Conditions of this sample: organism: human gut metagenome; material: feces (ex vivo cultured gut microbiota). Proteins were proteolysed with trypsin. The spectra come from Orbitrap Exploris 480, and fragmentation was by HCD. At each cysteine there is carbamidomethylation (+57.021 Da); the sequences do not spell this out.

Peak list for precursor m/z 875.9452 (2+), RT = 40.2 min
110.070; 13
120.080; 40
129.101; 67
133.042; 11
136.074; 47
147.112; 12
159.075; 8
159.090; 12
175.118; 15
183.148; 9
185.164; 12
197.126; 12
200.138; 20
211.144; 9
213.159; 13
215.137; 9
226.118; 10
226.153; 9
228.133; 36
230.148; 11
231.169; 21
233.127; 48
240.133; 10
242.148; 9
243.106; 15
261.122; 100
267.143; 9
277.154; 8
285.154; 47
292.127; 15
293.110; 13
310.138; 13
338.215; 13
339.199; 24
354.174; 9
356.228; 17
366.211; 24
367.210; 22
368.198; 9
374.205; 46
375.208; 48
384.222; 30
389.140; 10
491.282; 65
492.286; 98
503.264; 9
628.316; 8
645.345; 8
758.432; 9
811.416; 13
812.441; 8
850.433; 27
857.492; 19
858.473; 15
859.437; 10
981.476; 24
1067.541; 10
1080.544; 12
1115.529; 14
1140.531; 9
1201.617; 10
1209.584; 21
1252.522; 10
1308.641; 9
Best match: TKDPQQIQQIFNQY, probability 40% / another sequence or form, probability 60%
Peak labels: [(310.138, "y2"), (230.148, "b2"), (811.416, "b7"), (1067.541, "b9"), (292.127, "y2-H2O"), (293.110, "y2-NH3"), (120.080, "Imm-F"), (136.074, "Imm-Y")]